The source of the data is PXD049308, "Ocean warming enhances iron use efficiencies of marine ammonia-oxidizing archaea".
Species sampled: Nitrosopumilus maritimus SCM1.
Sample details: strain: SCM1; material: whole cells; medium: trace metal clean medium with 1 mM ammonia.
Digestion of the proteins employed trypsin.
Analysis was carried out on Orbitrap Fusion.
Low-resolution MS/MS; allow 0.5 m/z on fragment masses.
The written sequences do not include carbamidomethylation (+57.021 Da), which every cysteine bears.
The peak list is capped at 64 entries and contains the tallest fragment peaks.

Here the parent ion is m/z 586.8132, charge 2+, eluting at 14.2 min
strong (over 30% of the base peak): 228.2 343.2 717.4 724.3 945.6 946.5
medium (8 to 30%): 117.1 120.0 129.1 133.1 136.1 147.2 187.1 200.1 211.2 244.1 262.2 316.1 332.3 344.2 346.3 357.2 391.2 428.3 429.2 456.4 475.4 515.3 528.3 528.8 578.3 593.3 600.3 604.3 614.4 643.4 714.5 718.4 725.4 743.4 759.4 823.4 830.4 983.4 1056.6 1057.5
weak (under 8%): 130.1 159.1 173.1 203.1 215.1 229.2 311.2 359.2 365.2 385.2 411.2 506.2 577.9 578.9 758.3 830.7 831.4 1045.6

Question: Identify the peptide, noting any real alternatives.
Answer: VQDIIEEAQK (confidence 99%)

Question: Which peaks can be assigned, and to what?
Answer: [(147.2, "y1"), (200.1, "a2"), (211.2, "b2-NH3"), (228.2, "b2"), (343.2, "b3"), (346.3, "y3"), (359.2, "y6^2+"), (428.3, "a4"), (456.4, "b4"), (475.4, "y4"), (577.9, "prec-H2O^2+"), (604.3, "y5"), (717.4, "y6"), (718.4, "y6 isotope"), (830.4, "y7"), (945.6, "y8"), (946.5, "y8 isotope"), (1056.6, "y9-NH3"), (1057.5, "y9-NH3 isotope")]

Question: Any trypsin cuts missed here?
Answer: None were missed.

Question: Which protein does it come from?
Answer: Helicase HerA central domain-containing protein (Nmar_1243, A9A1G0), residues 275 to 284.